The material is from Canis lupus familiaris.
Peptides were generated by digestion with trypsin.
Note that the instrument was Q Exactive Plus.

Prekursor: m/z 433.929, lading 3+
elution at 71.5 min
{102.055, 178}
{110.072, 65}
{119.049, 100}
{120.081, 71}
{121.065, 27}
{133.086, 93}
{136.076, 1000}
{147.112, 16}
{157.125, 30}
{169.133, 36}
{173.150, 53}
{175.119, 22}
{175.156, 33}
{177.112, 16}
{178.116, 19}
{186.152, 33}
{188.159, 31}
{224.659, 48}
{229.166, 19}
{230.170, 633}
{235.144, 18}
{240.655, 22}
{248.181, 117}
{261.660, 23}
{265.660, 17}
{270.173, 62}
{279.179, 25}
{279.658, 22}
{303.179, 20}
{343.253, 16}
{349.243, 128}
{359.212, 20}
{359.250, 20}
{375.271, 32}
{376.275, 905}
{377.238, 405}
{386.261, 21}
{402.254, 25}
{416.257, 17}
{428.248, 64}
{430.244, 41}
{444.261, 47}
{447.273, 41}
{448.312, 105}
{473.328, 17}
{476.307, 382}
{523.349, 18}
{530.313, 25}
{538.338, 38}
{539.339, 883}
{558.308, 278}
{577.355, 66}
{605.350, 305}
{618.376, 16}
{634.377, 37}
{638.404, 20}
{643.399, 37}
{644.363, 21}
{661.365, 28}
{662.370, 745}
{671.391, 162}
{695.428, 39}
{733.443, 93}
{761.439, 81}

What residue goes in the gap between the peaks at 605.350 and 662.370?
A residue mass of 57.021, that of glycine (G), matches the observed gap of 57.020.

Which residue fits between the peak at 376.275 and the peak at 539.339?
The gap equals 163.064 and corresponds to tyrosine (Y), which has a residue mass of 163.063.

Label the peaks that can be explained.
376.275 y1; 539.339 y2; 270.173 y2++; 638.404 y3; 695.428 y4; 377.238 b1; 476.307 b2; 605.350 b3; 662.370 b4; 761.439 b5; 359.250 y1-NH3; 261.660 y2-NH3++; 644.363 b4-H2O; 349.243 a1; 448.312 a2; 577.355 a3; 634.377 a4; 733.443 a5; 428.248 parent-NH3+++; 102.055 Imm-E; 120.081 Imm-F; 136.076 Imm-Y; 230.170 tag ion

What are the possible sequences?
1) [+229.1629]-FVEGVYK[+229.1629], 99%

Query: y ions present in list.
y1, y2, y3 and y4.